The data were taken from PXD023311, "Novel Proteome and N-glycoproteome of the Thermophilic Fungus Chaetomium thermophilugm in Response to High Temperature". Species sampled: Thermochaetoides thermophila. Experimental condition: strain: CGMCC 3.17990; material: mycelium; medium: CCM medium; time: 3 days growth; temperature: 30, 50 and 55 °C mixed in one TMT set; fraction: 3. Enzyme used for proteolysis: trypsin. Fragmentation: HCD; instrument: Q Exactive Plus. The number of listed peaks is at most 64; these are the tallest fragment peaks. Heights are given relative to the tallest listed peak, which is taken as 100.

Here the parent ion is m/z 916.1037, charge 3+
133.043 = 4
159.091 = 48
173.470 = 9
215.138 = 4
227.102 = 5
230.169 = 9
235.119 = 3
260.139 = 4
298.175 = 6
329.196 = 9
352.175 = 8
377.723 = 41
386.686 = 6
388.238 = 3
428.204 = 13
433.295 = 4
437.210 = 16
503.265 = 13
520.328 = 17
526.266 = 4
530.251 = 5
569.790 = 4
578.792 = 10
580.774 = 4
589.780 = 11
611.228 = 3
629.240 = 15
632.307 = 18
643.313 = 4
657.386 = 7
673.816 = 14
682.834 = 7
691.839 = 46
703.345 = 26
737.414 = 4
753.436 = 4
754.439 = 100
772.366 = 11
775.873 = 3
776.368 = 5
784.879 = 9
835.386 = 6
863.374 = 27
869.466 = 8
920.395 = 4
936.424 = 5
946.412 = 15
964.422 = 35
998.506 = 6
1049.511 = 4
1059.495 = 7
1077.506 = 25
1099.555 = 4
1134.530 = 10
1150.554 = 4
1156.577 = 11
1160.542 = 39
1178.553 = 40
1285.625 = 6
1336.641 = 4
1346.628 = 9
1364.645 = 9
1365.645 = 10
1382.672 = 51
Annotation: none
Putative IDs: unassigned